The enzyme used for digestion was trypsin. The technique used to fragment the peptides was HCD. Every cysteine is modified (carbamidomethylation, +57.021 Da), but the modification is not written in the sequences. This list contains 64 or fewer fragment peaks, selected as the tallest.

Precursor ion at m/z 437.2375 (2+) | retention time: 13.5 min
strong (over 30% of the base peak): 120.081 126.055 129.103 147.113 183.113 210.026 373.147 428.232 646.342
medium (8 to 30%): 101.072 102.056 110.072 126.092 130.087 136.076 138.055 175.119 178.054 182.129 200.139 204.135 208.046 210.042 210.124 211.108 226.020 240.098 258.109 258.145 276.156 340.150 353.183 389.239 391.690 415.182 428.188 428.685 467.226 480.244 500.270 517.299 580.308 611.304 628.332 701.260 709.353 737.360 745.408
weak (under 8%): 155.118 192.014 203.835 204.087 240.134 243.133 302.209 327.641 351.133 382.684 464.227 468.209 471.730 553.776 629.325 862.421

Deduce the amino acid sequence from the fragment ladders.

Converting the precursor at m/z 437.2375 (2+) to neutral mass gives 872.460 Da.

y series (read from the C-terminus; start 19.018, water plus a proton):
y1 147.113: +128.095 = K
y2 276.156: +129.043 = E
y3 389.239: +113.083 = L/I
y4 517.299: +128.060 = Q
y5 646.342: +129.043 = E
y6 745.408: +99.066 = V
From the last y ion to the whole peptide (MH+): 128.06 = Q

QVEQLEK matches; calculated mass 872.460 Da. The ladders do not distinguish L from I.

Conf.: near certain, 99%
Marked peaks: y1+ +K (147.113) | y2+ +E (276.156) | y3+ +L (389.239) | y4+ +Q (517.299) | y5+ +E (646.342) | y6+ +V (745.408) | y1-H2O+ (129.103) | y1-NH3+ (130.087) | y2-H2O+ (258.145) | y4-NH3+ (500.270) | y5-H2O+ (628.332) | b2-H2O+ (210.124) | b2-NH3+ (211.108) | b3-NH3+ (340.150) | b4-H2O+ (467.226) | b4-NH3+ (468.209) | b5-H2O+ (580.308) | b6-H2O+ (709.353) | a1+ (101.072) | a2+ (200.139) | p-H2O++ (428.232) | E immonium (102.056)